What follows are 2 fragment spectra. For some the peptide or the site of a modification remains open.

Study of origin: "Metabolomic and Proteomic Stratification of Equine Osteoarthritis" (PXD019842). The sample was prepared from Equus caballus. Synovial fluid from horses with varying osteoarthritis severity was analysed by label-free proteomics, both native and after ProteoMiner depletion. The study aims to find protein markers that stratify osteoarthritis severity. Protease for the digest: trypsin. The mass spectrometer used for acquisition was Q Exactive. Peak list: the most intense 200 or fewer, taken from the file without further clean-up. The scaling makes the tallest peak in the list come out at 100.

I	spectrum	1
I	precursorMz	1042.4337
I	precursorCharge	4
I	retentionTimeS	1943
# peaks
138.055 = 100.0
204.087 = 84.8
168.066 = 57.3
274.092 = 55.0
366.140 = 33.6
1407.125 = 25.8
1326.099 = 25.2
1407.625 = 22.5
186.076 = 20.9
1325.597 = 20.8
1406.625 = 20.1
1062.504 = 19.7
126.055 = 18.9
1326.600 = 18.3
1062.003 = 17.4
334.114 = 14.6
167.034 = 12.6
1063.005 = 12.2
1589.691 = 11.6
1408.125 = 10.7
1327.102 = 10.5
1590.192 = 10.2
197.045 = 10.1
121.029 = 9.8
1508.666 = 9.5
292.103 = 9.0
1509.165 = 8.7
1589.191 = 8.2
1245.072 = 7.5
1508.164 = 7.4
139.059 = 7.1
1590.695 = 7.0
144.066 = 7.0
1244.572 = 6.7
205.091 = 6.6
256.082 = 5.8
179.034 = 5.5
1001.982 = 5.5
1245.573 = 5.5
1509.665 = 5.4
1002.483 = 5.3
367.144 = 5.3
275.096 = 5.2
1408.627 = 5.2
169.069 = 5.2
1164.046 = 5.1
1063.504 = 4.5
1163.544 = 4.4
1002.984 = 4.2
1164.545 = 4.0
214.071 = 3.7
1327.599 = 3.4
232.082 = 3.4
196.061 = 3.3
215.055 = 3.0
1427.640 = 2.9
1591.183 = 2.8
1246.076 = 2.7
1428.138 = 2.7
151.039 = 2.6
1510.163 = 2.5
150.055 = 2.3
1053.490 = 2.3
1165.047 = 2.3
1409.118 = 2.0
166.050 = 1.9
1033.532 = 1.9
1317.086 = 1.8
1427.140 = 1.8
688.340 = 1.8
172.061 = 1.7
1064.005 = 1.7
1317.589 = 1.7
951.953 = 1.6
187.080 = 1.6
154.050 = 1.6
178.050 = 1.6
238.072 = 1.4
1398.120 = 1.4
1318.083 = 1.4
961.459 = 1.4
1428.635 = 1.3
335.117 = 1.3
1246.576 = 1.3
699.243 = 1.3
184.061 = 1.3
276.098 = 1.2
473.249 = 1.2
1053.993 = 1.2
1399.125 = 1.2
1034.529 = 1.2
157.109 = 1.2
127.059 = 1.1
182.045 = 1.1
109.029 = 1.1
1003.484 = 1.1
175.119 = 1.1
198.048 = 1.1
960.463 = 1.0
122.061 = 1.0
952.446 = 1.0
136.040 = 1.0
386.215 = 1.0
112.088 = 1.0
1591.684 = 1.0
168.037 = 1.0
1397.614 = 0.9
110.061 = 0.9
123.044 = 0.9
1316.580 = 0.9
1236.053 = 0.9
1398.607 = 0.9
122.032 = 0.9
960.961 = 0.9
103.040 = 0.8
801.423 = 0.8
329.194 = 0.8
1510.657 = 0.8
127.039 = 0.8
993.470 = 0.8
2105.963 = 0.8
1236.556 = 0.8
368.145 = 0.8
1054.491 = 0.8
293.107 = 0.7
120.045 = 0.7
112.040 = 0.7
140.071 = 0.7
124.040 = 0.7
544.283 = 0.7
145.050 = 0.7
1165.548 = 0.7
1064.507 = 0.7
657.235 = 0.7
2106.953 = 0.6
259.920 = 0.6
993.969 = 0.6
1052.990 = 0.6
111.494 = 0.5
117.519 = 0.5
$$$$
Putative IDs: unassigned

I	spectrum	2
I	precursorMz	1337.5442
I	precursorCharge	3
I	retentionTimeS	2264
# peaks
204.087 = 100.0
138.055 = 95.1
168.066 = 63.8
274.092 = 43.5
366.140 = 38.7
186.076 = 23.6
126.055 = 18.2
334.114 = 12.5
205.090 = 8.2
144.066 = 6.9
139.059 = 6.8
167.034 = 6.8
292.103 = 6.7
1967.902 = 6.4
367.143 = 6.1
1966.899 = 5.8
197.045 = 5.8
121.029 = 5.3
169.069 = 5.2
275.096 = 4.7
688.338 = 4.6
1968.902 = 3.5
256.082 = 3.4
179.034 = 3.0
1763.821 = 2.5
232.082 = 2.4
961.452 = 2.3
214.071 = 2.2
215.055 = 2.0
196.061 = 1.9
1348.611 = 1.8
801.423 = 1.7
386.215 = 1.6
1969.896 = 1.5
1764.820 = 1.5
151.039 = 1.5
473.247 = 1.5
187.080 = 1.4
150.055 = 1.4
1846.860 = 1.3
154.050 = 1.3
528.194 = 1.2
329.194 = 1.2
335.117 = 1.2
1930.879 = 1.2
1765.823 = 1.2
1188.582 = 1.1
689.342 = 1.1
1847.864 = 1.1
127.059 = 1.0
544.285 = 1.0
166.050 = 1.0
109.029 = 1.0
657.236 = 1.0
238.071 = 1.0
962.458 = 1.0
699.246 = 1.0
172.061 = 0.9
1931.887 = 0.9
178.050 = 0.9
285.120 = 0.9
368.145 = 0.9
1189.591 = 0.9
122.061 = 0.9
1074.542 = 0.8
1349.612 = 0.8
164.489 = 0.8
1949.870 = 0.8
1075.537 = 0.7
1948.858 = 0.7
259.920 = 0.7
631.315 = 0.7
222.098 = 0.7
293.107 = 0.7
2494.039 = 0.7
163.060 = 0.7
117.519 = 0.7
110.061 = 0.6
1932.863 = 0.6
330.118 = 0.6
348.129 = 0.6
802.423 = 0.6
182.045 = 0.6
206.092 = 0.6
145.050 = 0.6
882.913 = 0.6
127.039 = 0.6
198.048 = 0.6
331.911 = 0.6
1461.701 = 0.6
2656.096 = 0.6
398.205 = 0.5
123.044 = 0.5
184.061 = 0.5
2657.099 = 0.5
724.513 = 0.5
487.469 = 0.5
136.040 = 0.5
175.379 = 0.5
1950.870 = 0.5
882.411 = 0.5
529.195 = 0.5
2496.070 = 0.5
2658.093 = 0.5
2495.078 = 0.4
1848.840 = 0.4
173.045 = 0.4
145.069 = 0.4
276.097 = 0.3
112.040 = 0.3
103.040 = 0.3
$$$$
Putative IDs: not identified